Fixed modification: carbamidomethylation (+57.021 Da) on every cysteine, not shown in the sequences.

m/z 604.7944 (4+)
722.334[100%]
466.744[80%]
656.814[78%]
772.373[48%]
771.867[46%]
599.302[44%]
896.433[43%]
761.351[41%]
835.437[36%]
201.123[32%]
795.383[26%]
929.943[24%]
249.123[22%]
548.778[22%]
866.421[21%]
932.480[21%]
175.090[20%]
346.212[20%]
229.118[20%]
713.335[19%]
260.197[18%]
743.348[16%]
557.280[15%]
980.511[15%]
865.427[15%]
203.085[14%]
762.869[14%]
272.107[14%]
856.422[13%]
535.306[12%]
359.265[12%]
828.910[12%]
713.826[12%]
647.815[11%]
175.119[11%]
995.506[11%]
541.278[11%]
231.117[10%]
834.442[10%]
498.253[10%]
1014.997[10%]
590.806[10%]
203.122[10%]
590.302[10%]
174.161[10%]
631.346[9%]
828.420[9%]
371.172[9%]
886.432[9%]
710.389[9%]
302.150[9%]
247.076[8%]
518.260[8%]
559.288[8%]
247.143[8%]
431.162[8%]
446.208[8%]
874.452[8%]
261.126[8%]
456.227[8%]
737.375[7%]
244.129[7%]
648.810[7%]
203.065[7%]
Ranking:
1) MASVGLSDIVMDTTVTHTTSHGR: firm
Mods: none
Molecular formula: C99H166N30O36S2
Calculated monoisotopic mass: 2415.1522 Da
Cleavages seen: 15 of 22
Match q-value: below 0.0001
Species: Cricetulus griseus
Order taken from the database: M1-A2, S3-G5, S7-D8, H17-T18, S20-G22
Matched peaks: 175.090 a2; 175.119 y1; 201.123 int. LS; 203.065 int. SD; 203.085 b2; 203.122 int. VM-CO; 229.118 int. DI; 231.117 int. VM; 244.129 int. SVG; 247.076 int. MD; 272.107 b3-H2O; 371.172 b4-H2O; 446.208 b5; 456.227 y4; 498.253 y9^2+; 541.278 b6-H2O; 548.778 y10^2+; 557.280 y5; 559.288 b6; 590.302 y11-H2O^2+; 590.806 y11-H2O^2+ isotope; 599.302 y11^2+; 647.815 y12-H2O^2+; 656.814 y12^2+; 713.335 y13-H2O^2+; 713.826 y13-NH3^2+; 722.334 y13^2+; 743.348 b8-H2O; 761.351 b8; 762.869 y14-H2O^2+; 771.867 y14^2+; 772.373 y14^2+ isotope; 795.383 y7; 828.420 y15^2+; 856.422 b9-H2O; 896.433 y8; 995.506 y9

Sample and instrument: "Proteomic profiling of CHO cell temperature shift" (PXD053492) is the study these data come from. The sample was obtained from Cricetulus griseus. Sample details: strain: CHO-K1 (monoclonal antibody producing); material: cells; medium: SFM-II; treatment: 37 °C (no shift). Digestion enzyme: trypsin. Instrument: Orbitrap Eclipse (fragmentation by HCD).